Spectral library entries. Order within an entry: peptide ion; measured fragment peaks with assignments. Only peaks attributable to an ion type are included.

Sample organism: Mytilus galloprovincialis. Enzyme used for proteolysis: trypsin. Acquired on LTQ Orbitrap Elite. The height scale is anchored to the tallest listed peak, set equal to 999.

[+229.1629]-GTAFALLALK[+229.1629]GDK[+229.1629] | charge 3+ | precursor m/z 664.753
120.080(246) (immonium F)
230.170(999) (whole tag)
376.275(321) (y1)
388.239(112) (b2)
548.325(442) (y3)
606.344(268) (b4)
677.380(533) (b5)
790.461(450) (b6)
903.541(280) (b7)
974.579(203) (b8)
1315.856(163) (y8)
Confidence in the match: confident

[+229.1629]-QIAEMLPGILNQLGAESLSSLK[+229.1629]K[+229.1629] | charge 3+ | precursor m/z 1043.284
155.082(100) (int. PG)
230.170(238) (whole tag)
268.166(88) (int. LPG)
358.229(184) (b1)
376.275(43) (y1)
443.318(45) (a2)
471.313(111) (b2)
542.350(88) (b3)
671.391(525) (b4)
733.534(78) (y2)
802.431(999) (b5)
887.520(52) (a6)
915.516(818) (b6)
933.646(84) (y4)
1020.679(112) (y5)
1069.592(234) (b8)
1133.769(70) (y6)
1182.670(100) (b9)
1220.797(145) (y7)
1349.833(153) (y8)
1420.861(113) (y9)
1477.900(793) (y10)
1590.981(234) (y11)
1833.077(100) (y13)
Confidence in the match: confident

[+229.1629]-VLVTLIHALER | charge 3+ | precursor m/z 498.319
110.071(999) (immonium H)
175.119(145) (y1)
209.102(296) (int. HA)
442.322(626) (b2)
488.282(746) (y4)
541.391(991) (b3)
624.426(232) (b4-H2O)
625.341(953) (y5)
642.436(814) (b4)
737.512(299) (b5-H2O)
738.418(493) (y6)
755.518(343) (b5)
Confidence in the match: confident

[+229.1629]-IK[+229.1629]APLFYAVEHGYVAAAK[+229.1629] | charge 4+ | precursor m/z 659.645
110.071(871) (immonium H)
120.081(129) (immonium F)
136.076(197) (immonium Y)
230.170(999) (whole tag)
315.260(223) (a1)
324.131(66) (int. EHG)
343.255(335) (b1)
376.276(355) (y1)
447.313(300) (y2)
518.350(304) (y3)
589.388(545) (y4)
688.456(289) (y5)
851.516(141) (y6)
908.544(270) (y7)
1128.753(132) (b6)
1362.857(314) (b8)
1461.923(129) (b9)
1590.967(104) (b10)
Confidence in the match: confident

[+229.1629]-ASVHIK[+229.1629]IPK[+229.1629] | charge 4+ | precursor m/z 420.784
110.071(999) (immonium H)
230.170(676) (whole tag)
301.207(63) (b1)
312.687(34) (b4++)
376.275(257) (y1)
388.239(362) (b2)
443.354(85) (int. IK[+229.1629]-CO)
459.311(189) (a3)
471.347(92) (int. IK[+229.1629])
473.328(716) (y2)
487.307(719) (b3)
586.411(25) (y3)
596.373(22) (a4)
624.364(213) (b4)
Confidence in the match: confident